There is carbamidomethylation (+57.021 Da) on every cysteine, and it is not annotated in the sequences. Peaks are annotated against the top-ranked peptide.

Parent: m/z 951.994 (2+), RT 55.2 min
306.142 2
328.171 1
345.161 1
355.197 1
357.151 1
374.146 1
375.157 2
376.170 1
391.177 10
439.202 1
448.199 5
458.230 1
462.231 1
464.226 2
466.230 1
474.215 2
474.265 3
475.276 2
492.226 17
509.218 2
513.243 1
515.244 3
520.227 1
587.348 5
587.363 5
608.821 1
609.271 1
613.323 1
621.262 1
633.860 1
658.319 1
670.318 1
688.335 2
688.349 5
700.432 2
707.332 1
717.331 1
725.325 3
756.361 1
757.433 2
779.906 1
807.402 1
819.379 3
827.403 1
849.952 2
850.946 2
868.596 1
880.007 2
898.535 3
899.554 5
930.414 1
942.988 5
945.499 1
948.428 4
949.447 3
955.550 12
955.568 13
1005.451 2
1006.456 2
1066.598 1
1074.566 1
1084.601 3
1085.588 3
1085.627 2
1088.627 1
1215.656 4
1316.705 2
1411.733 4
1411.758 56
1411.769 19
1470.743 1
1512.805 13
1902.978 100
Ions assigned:
y(4)	474.265
y(5) +I	587.348
y(6) +I	700.432
y(8) +PT	898.535
y(9) +G	955.550
y(10) +E	1084.601
y(11) +M	1215.656
y(13) +PV	1411.758
y(14) +T	1512.805
y(15)^2+ +W	849.952
b(3) +FGW	391.177
b(4) +T	492.226
b(6) +PV	688.349
b(7) +M	819.379
b(8) +E	948.428
b(9) +G	1005.451
y(10)-H2O	1066.598
b(4)-H2O	474.215
b(8)-H2O	930.414
b(13)-H2O	1411.733
a(4)	464.226
precursor-H2O^2+	942.988
precursor	1902.978
internal PVM	328.171
b(9) 13C	1006.456
Best match: FGWTPVMEGPTIIGLER
How sure: 99%
Modified residues: none
Molecular formula: C88H135N21O24S
Explained intensity: 70%
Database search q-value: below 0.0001
Source protein: Glutamate--cysteine ligase (CCNA_03527, A0A0H3CDJ0)
Position in protein: 68-84
Organism: Caulobacter vibrioides
Precursor neutral mass: 1901.973 Da
Order taken from the database: F1-G2, P5-V6, P10-T11, G14-R17

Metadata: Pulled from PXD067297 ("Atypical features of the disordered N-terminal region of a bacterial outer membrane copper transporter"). The sample was prepared from Caulobacter vibrioides NA1000. Sample details: strain: NA1000; medium: PYE. The proteins underwent trypsin digestion. Data were collected on timsTOF Pro.